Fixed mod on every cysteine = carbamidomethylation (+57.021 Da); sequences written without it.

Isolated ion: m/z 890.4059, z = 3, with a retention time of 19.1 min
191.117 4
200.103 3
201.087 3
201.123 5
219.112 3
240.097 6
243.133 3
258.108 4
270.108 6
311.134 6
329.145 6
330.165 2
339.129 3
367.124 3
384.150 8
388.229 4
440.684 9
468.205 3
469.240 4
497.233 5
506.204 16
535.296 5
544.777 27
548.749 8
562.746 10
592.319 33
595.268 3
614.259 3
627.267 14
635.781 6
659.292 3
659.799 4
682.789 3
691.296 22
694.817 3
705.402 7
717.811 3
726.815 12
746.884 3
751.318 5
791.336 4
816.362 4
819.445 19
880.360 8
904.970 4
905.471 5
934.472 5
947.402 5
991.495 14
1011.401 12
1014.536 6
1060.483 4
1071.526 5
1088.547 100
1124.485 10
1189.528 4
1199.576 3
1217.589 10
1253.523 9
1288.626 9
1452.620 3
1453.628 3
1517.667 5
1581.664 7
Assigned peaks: QA internal 200.103; AE internal 201.087; b2 201.123; EQ-H2O internal 240.097; IE internal 243.133; EQ internal 258.108; PGD internal 270.108; EQA-H2O internal 311.134; EQA internal 329.145; b3 330.165; PGDN internal 384.150; y3 388.229; b7++ 440.684; PGDNI internal 497.233; b8++ 506.204; y4 535.296; y10++ 544.777; b9++ 562.746; y5 592.319; b5 614.259; b10++ 627.267; b11-NH3++ 682.789; b11++ 691.296; y6 705.402; b12-H2O++ 717.811; b12++ 726.815; b6 751.318; b13++ 791.336; b7-CH4SO 816.362; y7 819.445; b7 880.360; y8 934.472; b8-CH4SO 947.402; y9 991.495; b8 1011.401; b9-CH4SO 1060.483; y10-NH3 1071.526; y10 1088.547; b9 1124.485; b10-CH4SO 1189.528; y11-H2O 1199.576; y11 1217.589; b10 1253.523; y12 1288.626; b12 1452.620; b12 isotope 1453.628; b13-CH4SO 1517.667; b13 1581.664
Shortlist:
  SIEM[Oxidation]HHEMIEQAEPGDNIGFNVR, secure
Modified residues: oxidation on M4 | Elemental formula: C112H173N33O39S2 | Precursor error: -1.9 ppm | Share of listed intensity explained: 88% | Bond coverage: 18 of 22 | From protein: Elongation factor 1-alpha (tuf, O27132) | Residues: 260-282 | Species: Methanothermobacter thermautotrophicus | Measured neutral mass: 2668.196 Da

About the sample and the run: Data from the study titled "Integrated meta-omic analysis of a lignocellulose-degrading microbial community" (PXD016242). Recorded for this sample: organism: SEM1b microbial consortium (Ruminiclostridium thermocellum, Coprothermobacter proteolyticus, Methanothermobacter thermautotrophicus and others); material: cells from culture; medium: spruce cellulose medium; time: 13 h. The peptides result from digestion with trypsin. Measured on Q Exactive (HCD).